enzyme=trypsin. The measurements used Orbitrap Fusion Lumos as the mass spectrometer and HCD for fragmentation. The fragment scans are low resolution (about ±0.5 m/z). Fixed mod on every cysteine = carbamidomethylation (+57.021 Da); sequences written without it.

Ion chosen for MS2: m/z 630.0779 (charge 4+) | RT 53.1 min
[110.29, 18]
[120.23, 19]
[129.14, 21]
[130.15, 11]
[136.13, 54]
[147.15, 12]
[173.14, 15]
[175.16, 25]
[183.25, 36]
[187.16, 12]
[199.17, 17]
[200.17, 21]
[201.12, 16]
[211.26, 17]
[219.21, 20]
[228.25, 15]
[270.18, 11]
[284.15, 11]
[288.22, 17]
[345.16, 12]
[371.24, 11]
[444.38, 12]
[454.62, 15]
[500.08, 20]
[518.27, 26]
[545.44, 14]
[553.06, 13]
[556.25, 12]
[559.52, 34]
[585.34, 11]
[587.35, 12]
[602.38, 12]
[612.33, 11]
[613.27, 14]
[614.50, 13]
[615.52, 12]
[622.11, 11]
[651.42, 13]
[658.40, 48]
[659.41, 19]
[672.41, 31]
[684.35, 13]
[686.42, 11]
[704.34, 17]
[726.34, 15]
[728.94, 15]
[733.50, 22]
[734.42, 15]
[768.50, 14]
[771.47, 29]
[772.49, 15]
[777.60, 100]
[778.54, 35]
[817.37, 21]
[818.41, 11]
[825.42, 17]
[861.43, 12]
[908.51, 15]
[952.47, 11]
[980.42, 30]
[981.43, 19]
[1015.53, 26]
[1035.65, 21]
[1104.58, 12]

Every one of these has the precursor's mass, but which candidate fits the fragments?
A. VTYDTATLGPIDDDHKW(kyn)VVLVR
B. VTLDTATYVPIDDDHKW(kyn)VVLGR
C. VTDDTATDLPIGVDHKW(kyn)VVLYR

Answer B: VTLDTATYVPIDDDHKW(kyn)VVLGR.

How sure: probable, 85%
Explained peaks:
175.16 y(1)
345.16 y(3)
444.38 y(4)
733.50 y(6)
861.43 y(7)
672.41 y(11)++
728.94 y(12)++
777.60 y(13)++
908.51 y(15)++
980.42 y(8)-H2O
183.25 b(2)-H2O
684.35 b(7)-H2O
173.14 a(2) or y(3)++
136.13 imm(Y)
981.43 y(8)-H2O isotope